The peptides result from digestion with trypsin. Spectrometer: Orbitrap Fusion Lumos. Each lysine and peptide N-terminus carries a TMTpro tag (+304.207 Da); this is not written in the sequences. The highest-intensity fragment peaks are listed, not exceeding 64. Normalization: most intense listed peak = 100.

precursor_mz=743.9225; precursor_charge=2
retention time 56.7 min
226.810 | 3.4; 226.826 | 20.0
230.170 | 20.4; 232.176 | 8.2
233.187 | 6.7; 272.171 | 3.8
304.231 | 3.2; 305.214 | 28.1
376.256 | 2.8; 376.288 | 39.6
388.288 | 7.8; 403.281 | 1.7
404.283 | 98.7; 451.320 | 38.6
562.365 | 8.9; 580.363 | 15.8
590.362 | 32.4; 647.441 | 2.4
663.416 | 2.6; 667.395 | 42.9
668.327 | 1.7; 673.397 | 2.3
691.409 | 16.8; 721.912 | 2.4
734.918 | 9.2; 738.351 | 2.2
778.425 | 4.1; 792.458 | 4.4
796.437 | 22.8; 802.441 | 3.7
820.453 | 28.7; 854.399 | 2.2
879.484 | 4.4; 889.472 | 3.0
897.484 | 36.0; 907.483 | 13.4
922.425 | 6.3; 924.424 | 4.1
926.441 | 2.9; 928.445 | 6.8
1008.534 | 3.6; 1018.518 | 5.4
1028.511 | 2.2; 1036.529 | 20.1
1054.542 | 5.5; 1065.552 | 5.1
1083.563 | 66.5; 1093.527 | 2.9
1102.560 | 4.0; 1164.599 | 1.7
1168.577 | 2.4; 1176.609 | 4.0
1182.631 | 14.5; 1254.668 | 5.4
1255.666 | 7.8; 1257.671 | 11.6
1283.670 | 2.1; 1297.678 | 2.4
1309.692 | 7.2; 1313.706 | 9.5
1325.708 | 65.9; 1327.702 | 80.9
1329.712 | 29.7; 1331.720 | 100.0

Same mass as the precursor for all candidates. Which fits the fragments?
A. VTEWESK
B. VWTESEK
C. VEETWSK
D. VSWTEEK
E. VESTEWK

B
A count of matched b and y ions gives 6 for A, 12 for B, 4 for C, 6 for D and 4 for E.

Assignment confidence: firm, 99%
Peak labels: 305.21 is cleaved tag, 376.29 is a1, 404.28 is b1, 451.32 is y1, 562.37 is a2, 580.36 is y2, 590.36 is b2, 663.42 is a3, 667.40 is y3, 673.40 is b3-H2O, 691.41 is b3, 734.92 is p-H2O²⁺, 778.43 is y4-H2O, 792.46 is a4, 796.44 is y4, 802.44 is b4-H2O, 820.45 is b4, 879.48 is a5, 889.47 is b5-H2O, 897.48 is y5, 907.48 is b5, 1008.53 is a6, 1018.52 is b6-H2O, 1036.53 is b6, 1065.55 is y6-H2O, 1083.56 is y6